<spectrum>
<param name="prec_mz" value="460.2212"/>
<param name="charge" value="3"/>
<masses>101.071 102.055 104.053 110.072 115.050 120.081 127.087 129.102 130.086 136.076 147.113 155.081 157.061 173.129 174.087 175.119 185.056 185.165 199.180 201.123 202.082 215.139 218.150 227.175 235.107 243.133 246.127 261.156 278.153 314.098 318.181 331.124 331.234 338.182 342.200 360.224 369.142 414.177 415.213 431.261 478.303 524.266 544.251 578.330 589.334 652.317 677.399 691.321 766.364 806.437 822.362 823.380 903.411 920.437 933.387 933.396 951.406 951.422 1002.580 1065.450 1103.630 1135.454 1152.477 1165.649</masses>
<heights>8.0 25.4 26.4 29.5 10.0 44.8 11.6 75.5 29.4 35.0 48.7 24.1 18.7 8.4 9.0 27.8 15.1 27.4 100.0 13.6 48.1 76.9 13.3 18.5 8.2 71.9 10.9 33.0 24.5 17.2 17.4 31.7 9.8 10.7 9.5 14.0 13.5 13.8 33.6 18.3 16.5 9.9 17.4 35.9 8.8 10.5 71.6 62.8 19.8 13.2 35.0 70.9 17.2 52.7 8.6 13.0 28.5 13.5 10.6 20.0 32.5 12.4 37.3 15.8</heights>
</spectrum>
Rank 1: IISNEMFEHMK
Confidence in the match: near certain
Theoretical neutral mass: 1377.6421 Da
Backbone bonds with an ion: 9 of 10
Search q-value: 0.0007
Source protein: (S)-coclaurine-N-methyltransferase (NEMVEDRAFT_v1g237881, A7RFL5)
Protein positions: 187-197
Residues whose order the peaks leave open: none
Annotated peaks: 102.055 immonium E, 104.053 immonium M, 110.072 immonium H, 120.081 immonium F, 129.102 y1-H2O, 130.086 y1-NH3, 147.113 y1, 199.180 a2, 227.175 b2, 278.153 y2, 331.124 int. SNE, 414.177 int. FEH, 415.213 y3, 544.251 y4, 691.321 y5, 822.362 y6, 933.396 y7-H2O, 951.406 y7, 1065.450 y8, 1135.454 y9-NH3, 1152.477 y9

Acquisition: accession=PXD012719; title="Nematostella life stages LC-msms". The sample was obtained from Nematostella vectensis. The peptides come from proteins digested with trypsin. Note that the instrument was Q Exactive. Fragment peaks have been charge-reduced to 1+ wherever their charge could be determined.